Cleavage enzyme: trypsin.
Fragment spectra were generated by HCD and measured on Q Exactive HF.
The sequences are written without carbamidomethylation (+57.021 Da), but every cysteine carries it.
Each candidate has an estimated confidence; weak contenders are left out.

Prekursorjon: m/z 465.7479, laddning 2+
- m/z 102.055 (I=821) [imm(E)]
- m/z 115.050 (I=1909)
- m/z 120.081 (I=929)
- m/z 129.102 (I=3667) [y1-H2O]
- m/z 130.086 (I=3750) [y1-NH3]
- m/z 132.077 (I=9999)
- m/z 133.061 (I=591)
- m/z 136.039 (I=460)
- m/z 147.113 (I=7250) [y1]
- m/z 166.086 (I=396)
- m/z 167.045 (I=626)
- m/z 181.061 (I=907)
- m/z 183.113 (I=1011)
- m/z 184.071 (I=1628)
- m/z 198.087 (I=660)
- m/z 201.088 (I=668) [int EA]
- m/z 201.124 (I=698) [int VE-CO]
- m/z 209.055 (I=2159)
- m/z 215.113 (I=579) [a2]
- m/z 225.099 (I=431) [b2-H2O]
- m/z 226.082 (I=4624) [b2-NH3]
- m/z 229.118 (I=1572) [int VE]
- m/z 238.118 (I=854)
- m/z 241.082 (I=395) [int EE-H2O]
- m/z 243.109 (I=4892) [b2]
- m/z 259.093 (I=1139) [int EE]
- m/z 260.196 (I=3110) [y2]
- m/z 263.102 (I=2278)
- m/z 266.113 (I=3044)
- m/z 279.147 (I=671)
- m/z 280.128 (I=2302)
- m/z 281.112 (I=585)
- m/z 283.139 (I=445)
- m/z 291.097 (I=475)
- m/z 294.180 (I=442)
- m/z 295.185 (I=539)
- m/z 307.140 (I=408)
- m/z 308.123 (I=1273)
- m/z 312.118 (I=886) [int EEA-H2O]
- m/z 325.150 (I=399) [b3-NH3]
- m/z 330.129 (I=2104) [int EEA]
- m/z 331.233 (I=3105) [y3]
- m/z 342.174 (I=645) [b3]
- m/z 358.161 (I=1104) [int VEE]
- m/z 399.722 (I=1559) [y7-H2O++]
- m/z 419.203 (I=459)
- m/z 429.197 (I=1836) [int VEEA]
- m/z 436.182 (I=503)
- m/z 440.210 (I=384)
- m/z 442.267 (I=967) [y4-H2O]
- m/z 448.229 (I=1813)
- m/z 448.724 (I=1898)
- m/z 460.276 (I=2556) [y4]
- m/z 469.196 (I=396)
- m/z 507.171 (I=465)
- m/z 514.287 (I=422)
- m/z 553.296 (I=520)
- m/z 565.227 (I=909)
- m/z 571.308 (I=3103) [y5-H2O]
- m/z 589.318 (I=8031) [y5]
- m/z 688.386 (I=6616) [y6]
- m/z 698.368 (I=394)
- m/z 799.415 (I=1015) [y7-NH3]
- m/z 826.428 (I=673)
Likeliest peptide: NQVEEALK
Certainty: almost certain, 99%
Calculated mass: 929.4818 Da | Error: -0.6 ppm | Stretches of unproven order: N1-Q2